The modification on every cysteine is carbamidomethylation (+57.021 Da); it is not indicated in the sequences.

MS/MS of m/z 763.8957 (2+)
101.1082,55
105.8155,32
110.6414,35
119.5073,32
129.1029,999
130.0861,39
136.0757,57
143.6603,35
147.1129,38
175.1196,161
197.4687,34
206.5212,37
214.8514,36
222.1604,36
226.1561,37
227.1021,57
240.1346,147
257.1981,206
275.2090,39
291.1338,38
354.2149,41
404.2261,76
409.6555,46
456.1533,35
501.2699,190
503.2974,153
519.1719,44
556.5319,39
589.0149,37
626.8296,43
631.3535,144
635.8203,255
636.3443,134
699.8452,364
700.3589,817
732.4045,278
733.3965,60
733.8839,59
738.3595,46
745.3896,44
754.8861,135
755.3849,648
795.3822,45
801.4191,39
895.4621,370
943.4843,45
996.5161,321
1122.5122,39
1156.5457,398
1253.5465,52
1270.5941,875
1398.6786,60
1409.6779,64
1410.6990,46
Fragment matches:
101.11	a1
136.08	Imm-Y
175.12	y1
257.20	b2
354.21	b3-NH3
404.23	y3
503.30	y4
631.35	y5
699.85	y11(2+)
732.40	y6
754.89	p-H2O(2+)
755.38	p-NH3(2+)
795.38	b6
895.46	y7
996.52	y8
1156.55	y9
1253.55	y10-NH3
1270.59	y10
1398.68	y11
Call: KKNCTYTQVQTR (prob. 99%)
Elemental formula: C63H107N21O21S | Calculated mass: 1525.7671 Da | Mass error: +6.4 ppm | Intensity explained: 54% | Measured neutral mass: 1525.777 Da | Order not shown by the fragments: Q10-T11

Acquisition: Taxonomy: Homo sapiens. Recorded for this sample: material: cell line; strain: IOSE397. Proteolytic enzyme: trypsin. Peptide fragmentation: HCD.